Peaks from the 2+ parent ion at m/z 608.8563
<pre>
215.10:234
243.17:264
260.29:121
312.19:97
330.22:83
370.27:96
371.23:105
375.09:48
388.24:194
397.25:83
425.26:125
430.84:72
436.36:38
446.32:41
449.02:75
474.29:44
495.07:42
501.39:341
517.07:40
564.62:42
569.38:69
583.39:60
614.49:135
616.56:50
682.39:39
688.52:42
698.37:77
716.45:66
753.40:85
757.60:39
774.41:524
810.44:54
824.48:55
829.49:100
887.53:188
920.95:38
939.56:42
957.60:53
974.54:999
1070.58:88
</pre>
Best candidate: LESLC[+57.0215]ILQLK [near certain, 99%]
Modified residues: carbamidomethylation on C5
Elemental formula: C54H97N13O16S
Precursor mass error: +6.9 ppm
Intensity explained: 79%
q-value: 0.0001
Protein match: serine--tRNA ligase (CGC20_30630, A0A3S5H6H8)
Protein positions: 96-105
Taxon: Leishmania donovani
Order not shown by the fragments: L1-E2
Peak annotations:
<pre>
215.10:234 "a2"
243.17:264 "b2"
260.29:121 "y2"
312.19:97 "b3-H2O"
330.22:83 "b3"
370.27:96 "y3-H2O"
371.23:105 "y3-NH3"
375.09:48 "?"
388.24:194 "y3"
397.25:83 "?"
425.26:125 "b4-H2O"
430.84:72 "?"
436.36:38 "?"
446.32:41 "?"
449.02:75 "?"
474.29:44 "?"
495.07:42 "?"
501.39:341 "y4"
517.07:40 "?"
564.62:42 "?"
569.38:69 "?"
583.39:60 "?"
614.49:135 "y5"
616.56:50 "?"
682.39:39 "?"
688.52:42 "?"
698.37:77 "b6-H2O"
716.45:66 "b6"
753.40:85 "?"
757.60:39 "y6-NH3"
774.41:524 "y6"
810.44:54 "?"
824.48:55 "?"
829.49:100 "b7"
887.53:188 "y7"
920.95:38 "?"
939.56:42 "b8-H2O"
957.60:53 "?"
974.54:999 "y8"
1070.58:88 "b9"
</pre>

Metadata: Species: Leishmania donovani. The sample: strain: HU3; material: promastigote cells; time: mid-logarithmic growth phase; medium: RPMI with 10% fetal bovine serum and hemin. The peptides come from proteins digested with trypsin. The mass spectrometer was LTQ Orbitrap Velos. Fragment masses are of low resolution, good to about 0.5 m/z.